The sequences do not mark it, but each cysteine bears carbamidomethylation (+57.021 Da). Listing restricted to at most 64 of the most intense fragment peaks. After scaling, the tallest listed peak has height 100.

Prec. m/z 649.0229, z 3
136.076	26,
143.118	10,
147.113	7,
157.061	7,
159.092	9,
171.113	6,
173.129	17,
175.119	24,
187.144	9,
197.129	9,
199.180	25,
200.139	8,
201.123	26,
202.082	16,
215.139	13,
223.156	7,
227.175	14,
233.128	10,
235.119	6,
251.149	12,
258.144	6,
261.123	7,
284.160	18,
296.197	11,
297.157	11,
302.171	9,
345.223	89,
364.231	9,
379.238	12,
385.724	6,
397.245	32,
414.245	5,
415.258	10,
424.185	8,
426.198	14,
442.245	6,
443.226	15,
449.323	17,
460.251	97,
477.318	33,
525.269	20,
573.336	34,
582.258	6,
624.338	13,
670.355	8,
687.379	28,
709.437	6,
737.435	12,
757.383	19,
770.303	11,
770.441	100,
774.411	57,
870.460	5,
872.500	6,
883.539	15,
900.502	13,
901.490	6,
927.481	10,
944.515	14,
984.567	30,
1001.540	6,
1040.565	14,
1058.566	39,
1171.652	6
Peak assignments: {"136.076": "immonium Y", "143.118": "GL-CO internal", "171.113": "GL internal", "173.129": "LS-CO internal", "175.119": "y1", "199.180": "a2", "201.123": "LS internal", "202.082": "SN internal", "223.156": "LH-CO internal", "227.175": "b2", "233.128": "PY-CO internal", "235.119": "HP internal", "251.149": "LH internal", "258.144": "GLS internal", "261.123": "PY internal", "345.223": "y3", "424.185": "PYY internal", "443.226": "y4-NH3", "449.323": "a4", "460.251": "y4", "477.318": "b4", "573.336": "y5", "582.258": "PYYTG internal", "670.355": "y6-NH3", "687.379": "y6", "709.437": "a6", "737.435": "b6", "757.383": "y7-NH3", "774.411": "y7", "870.460": "y8-NH3", "872.500": "a7", "900.502": "b7", "927.481": "y9-NH3", "944.515": "y9", "1001.540": "b8", "1040.565": "b9-H2O", "1058.566": "b9", "1171.652": "b10"}
Likeliest peptide: IILHPYYTGLSNIN[Deamidated]GIR
Match probability: 99%
PTMs: deamidation on N14 | Molecular formula: C90H141N23O25 | Mass error: -0.0 ppm | Backbone bonds with an ion: 12 of 16 | Protein: Peptidase S1 domain-containing protein (DPMN_149688, A0A9D4FGA7) | Protein positions: 269-285 | Protein's organism: Dreissena polymorpha | Neutral mass: 1944.047 Da

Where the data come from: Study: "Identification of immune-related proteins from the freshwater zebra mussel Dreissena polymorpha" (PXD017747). The sample originates from Dreissena polymorpha. enzyme=trypsin. Data acquired on Q Exactive HF.